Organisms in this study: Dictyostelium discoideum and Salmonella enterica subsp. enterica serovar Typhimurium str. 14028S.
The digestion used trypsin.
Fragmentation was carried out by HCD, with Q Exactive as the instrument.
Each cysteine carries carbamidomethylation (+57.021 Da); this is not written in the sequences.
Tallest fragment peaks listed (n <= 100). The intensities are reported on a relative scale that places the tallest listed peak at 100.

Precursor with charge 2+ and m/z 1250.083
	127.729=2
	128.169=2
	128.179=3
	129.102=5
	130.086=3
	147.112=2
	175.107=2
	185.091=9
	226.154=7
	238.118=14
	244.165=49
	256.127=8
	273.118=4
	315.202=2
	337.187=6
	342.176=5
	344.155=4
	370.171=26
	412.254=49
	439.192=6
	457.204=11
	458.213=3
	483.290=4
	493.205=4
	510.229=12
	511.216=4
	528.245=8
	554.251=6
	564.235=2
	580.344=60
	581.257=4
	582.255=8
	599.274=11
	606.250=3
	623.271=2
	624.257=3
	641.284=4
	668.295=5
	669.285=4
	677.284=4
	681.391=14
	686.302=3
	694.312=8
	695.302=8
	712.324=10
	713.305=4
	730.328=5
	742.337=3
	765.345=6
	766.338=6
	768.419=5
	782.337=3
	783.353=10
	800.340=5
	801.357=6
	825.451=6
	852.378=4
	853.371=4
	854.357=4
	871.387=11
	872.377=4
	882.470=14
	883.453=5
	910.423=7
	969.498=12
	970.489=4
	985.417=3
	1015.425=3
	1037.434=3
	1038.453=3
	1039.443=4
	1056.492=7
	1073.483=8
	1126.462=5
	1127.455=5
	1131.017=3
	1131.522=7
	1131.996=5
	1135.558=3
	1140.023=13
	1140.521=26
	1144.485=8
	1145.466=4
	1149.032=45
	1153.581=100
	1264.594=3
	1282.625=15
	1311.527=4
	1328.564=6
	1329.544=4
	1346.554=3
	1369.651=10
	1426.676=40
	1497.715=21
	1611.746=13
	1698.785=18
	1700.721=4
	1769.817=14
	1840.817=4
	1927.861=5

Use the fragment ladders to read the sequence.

Precursor (2+) at m/z 1250.083: neutral mass 2498.151 Da.

Reading the y ions from the C-terminus, with water plus a proton (19.018) as the start:
y1 147.112: +128.094 = K
y2 244.165: +97.053 = P
y3 315.202: +71.037 = A
y4 412.254: +97.052 = P
y5 483.290: +71.036 = A
y6 580.344: +97.054 = P
y7 681.391: +101.047 = T
y8 768.419: +87.028 = S
y9 825.451: +57.032 = G
y10 882.470: +57.019 = G
y11 969.498: +87.028 = S
y13 1153.581: +184.083 = a gap that fits P + S (order open)
y14 1282.625: +129.044 = E
y15 1369.651: +87.026 = S
y16 1426.676: +57.025 = G
y17 1497.715: +71.039 = A
y18 1611.746: +114.031 = N
y19 1698.785: +87.039 = S
y20 1769.817: +71.032 = A
What is left from the last y ion to MH+: 729.34 = residues not identified by this step

For the b series, read from the N-terminus and start from a proton (1.007):
b(n) 730.328: +729.321 = residues not identified by this step
b(n) 1073.483: +343.155 = residues not identified by this step

Reading, N- to C-terminus: [gap 729.321]ASNAGSE[gap 184.083]SGGSTPAPAPK (unresolved stretches are given as masses).

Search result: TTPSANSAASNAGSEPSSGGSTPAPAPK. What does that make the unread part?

The gap of 729.321 is TTPSANSA, calculated 729.329.
The gap of 184.083 is PS, calculated 184.085.
Total: 2498.152 Da calculated, 2498.151 Da from the precursor.

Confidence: very strong
Explained peaks:
1153.581 → y13
580.344 → y6
412.254 → y4
244.165 → y2
1149.032 → y26^2+
1426.676 → y16
1140.521 → y26-17^2+
370.171 → internal-PSAN
1497.715 → y17
1698.785 → y19
1282.625 → y14
681.391 → y7
882.470 → y10
1769.817 → y20
238.118 → internal-PSA-18
1140.023 → y26-18^2+
1611.746 → y18
969.498 → y11
457.204 → internal-PSANS
1369.651 → y15
783.353 → b9-18
712.324 → b8-18
185.091 → b2-18
1073.483 → b12
256.127 → internal-PSA
226.154 → y2-18
825.451 → y9
337.187 → internal-PAPA
1328.564 → b15-18
554.251 → b6-18
768.419 → y8
129.102 → y1-18
730.328 → b8
713.305 → b8-17
273.118 → internal-SAN
483.290 → y5
1329.544 → b15-17
344.155 → internal-ANSA
641.284 → b7-18
985.417 → b11-17
130.086 → y1-17
175.107 → a2
147.112 → y1
315.202 → y3